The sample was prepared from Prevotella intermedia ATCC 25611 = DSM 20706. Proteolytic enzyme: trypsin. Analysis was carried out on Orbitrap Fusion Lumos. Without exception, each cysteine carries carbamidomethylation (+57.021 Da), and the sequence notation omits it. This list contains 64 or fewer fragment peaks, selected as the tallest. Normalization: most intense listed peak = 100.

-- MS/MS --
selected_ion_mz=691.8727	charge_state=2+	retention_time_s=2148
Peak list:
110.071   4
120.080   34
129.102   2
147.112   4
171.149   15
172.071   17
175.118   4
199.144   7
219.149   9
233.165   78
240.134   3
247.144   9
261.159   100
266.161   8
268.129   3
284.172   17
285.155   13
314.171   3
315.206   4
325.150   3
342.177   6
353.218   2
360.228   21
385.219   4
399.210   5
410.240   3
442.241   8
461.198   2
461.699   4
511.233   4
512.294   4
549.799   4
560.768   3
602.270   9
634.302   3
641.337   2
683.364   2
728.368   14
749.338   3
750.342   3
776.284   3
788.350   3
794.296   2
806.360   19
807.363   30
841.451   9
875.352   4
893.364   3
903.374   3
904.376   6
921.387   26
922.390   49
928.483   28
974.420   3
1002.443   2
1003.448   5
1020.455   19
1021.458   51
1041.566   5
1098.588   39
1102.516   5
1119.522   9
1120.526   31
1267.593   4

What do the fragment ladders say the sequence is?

With m/z 691.8727 and charge 2+, the precursor has a neutral mass of 1381.731 Da.

The y-ion series, read from the C-terminus, with a start of 19.018 (water plus a proton):
y1 175.118: +156.100 = R
y3 399.210: +224.092 = a gap (could be H + S, in either order)
y4 512.294: +113.084 = L/I
y5 641.337: +129.043 = E
y6 728.368: +87.031 = S
y7 841.451: +113.083 = L/I
y8 928.483: +87.032 = S
y9 1041.566: +113.083 = L/I
y10 1098.588: +57.022 = G
Last y -> MH+ (whole peptide): 284.15 = a gap (could be Q + R, in either order)

b ions read from the N-terminal end; the starting point is a proton (1.007):
b2 172.071: +171.064 = a gap (could be G + N, in either order)
b3 285.155: +113.084 = L/I
b4 342.177: +57.022 = G

These steps get as far as {171.064}LGLSLSEL{224.092}R, leaving the gaps open. L stands for leucine or isoleucine, which have the same mass.

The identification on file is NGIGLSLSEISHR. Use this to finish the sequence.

171.064: NG, 171.064 by calculation
224.092: SH, 224.091 by calculation
Peptide mass: 1381.731 Da (calculated).

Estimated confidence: 99%
Explained peaks: 110.07 imm(H) | 172.07 b2 | 175.12 y1 | 268.13 b3-17 | 285.16 b3 | 325.15 b4-17 | 342.18 b4 | 399.21 y3 | 512.29 y4 | 549.80 y10^2+ | 641.34 y5 | 683.36 p-17^2+ | 728.37 y6 | 841.45 y7 | 928.48 y8 | 1041.57 y9 | 1098.59 y10